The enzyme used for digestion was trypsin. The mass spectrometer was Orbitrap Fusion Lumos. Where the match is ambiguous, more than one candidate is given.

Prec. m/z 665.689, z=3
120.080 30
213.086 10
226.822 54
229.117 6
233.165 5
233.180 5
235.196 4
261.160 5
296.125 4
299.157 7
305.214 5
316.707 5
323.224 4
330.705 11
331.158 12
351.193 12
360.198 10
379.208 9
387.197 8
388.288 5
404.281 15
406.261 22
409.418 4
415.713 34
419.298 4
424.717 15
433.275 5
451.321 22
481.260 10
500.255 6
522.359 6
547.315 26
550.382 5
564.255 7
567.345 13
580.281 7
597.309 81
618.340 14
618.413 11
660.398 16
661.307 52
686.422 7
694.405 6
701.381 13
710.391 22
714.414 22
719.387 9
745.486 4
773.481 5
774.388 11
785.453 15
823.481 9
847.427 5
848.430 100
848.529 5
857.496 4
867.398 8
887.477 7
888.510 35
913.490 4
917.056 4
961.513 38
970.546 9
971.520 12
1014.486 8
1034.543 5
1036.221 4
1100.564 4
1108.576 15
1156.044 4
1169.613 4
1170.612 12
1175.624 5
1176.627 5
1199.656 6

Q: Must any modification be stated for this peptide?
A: Yes. Mods: a TMTpro tag on the N-terminus and oxidation on M12.

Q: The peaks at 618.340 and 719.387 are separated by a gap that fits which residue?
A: The difference is 101.047, which corresponds to threonine (T), residue mass 101.048.

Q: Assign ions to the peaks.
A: imm. F 120.080 | y6-CH4SO++ 299.157 | cleaved tag 305.214 | y6++ 331.158 | y3+ 360.198 | b1+ 406.261 | y5-CH4SO+ 500.255 | y5+ 564.255 | y6-CH4SO+ 597.309 | b3+ 618.340 | y6+ 661.307 | b4-H2O+ 701.381 | y7-CH4SO+ 710.391 | b4+ 719.387 | y7+ 774.388 | y8-CH4SO+ 823.481 | b5+ 848.430 | y8+ 887.477 | b6+ 961.513 | y9-CH4SO+ 970.546 | y9+ 1034.543 | b7+ 1108.576

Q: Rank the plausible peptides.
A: [TMTpro]-TPDTELFLLPGM[Oxidation]ANR [confident, 99%]

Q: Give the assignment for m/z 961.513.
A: m/z 961.513 is due to b6+, that is, the first 6 residues (TPDTEL), charge 1+.